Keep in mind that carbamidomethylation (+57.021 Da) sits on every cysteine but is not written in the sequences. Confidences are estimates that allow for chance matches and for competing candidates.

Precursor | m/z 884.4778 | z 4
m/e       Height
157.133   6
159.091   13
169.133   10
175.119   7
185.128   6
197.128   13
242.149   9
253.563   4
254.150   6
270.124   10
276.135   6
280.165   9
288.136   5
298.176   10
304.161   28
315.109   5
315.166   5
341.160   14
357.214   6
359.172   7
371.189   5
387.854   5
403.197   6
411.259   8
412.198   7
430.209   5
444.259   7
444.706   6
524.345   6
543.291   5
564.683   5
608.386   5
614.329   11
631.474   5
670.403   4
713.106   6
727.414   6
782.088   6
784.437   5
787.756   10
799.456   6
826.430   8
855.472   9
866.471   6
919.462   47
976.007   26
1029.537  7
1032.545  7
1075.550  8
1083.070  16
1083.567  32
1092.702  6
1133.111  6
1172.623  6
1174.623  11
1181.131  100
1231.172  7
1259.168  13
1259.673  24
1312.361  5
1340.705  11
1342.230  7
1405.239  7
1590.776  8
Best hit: WTAIAALQYGVPVTLIGEAVFSRCLSALKDER - 99%
Modified residues: only the fixed ones; Precursor mass error: +3.3 ppm; Backbone bonds with an ion: 16 of 31; Observed mass: 3533.882 Da; Order not shown by the fragments: W1-T2, I4-A5, P12-V13, G17-E18, A19-D30
Matched peaks: 1181.131 (y21++), 919.462 (y16++), 1083.567 (y19++ 13C), 304.161 (y2+), 976.007 (y17++), 1259.673 (y23++ 13C), 1083.070 (y19++), 341.160 (b3-H2O+), 1259.168 (y23++), 197.128 (internal VP), 159.091 (imm W), 1340.705 (y24++), 1174.623 (b11+), 614.329 (b6+), 298.176 (internal PVT), 787.756 (y21+++), 169.133 (internal VP-CO), 270.124 (b2-H2O+), 242.149 (internal LQ), 280.165 (internal PVT-H2O), 855.472 (b8+), 826.430 (y14++), 411.259 (internal PVTL), 1075.550 (b10+), 175.119 (y1+), 1032.545 (y18++), 359.172 (b3+), 727.414 (b7+), 254.150 (internal GVP), 357.214 (internal LKD), 157.133 (internal AI-CO), 185.128 (internal AI), 524.345 (internal PVTLI), 1172.623 (y21-NH3++), 543.291 (b5+), 288.136 (b2+), 371.189 (internal IGEA)

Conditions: Source species: Drosophila melanogaster. Sample conditions: material: ovary; extract: streptavidin-enriched biotinylated peptides. The peptides result from digestion with trypsin. Note that the data were acquired on Orbitrap Eclipse with HCD fragmentation.